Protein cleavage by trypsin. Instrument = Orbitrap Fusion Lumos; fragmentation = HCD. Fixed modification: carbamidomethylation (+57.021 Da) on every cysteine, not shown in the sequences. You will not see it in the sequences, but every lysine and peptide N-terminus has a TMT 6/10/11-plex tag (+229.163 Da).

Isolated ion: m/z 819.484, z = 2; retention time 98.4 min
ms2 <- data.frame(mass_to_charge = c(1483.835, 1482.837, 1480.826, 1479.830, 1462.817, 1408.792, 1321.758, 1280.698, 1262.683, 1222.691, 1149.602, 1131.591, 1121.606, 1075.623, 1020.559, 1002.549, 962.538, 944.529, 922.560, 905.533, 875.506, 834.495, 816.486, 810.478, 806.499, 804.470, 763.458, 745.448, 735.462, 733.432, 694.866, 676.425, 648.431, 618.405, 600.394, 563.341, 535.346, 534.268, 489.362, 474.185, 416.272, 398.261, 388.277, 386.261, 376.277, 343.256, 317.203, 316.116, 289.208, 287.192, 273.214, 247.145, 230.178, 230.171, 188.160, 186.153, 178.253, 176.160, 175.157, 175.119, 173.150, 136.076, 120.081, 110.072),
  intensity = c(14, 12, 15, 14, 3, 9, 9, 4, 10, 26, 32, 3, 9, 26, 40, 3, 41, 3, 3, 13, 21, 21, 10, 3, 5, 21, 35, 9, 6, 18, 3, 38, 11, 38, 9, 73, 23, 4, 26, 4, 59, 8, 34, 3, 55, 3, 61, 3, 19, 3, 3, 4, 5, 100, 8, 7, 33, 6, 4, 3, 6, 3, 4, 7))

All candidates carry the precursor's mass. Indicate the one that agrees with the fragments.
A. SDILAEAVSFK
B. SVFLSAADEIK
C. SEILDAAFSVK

(B)

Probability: 0.99
Peak annotations:
120.081	immonium F
230.171	cleaved tag
247.145	internal-VF
289.208	a1
316.116	internal-ADE
317.203	b1
376.277	y1
388.277	a2
398.261	b2-H2O
416.272	b2
489.362	y2
535.346	a3
563.341	b3
600.394	y3-H2O
618.405	y3
648.431	a4
676.425	b4
733.432	y4
735.462	a5
745.448	b5-H2O
763.458	b5
804.470	y5
806.499	a6
810.478	prec-H2O^2
816.486	b6-H2O
834.495	b6
875.506	y6
905.533	b7
944.529	y7-H2O
962.538	y7
1002.549	b8-H2O
1020.559	b8
1075.623	y8
1121.606	a9
1131.591	b9-H2O
1149.602	b9
1222.691	y9
1262.683	b10
1321.758	y10